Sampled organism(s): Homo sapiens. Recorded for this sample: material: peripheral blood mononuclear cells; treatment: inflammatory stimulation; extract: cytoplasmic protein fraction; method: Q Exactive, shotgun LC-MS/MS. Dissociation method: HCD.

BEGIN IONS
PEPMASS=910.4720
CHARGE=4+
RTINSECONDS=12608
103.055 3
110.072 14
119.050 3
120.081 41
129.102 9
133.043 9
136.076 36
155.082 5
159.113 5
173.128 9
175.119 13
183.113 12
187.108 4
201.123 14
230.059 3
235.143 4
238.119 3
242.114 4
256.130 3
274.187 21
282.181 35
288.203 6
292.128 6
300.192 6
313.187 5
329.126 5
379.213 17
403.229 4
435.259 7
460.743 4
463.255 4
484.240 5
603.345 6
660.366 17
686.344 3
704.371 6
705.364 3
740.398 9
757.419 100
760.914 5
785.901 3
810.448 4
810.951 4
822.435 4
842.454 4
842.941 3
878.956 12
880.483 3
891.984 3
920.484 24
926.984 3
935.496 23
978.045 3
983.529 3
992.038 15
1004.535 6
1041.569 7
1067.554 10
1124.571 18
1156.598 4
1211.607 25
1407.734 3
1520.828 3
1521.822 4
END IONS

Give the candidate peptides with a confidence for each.
VTVYPSKTQPLQHYNLLVC[Carbamidomethyl]SVSGFYPGSIEVR
Match confidence: almost certain

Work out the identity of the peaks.
y1 175.119, y2 274.187, y3 403.229, y5 603.345, y6 660.366, y7 757.419, y7(2+) 379.213, y8 920.484, y8(2+) 460.743, y9 1067.554, y10 1124.571, y11 1211.607, b2 201.123, b3 300.192, b4 463.255, b9 1004.535, b13(2+) 740.398, b15(2+) 878.956, b16(2+) 935.496, b17(2+) 992.038, b18(2+) 1041.569, b2-H2O 183.113, b3-H2O 282.181, b16-NH3(2+) 926.984, b17-NH3(2+) 983.529, b20-NH3(2+) 1156.598, a2 173.128, a4 435.259, int. PG 155.082, int. SV-CO 159.113, int. SV 187.108, int. PGS 242.114, int. SGF 292.128, int. PSK 313.187, int. PGSIE 484.240, imm. H 110.072, imm. F 120.081, imm. C(cam) 133.043, imm. Y 136.076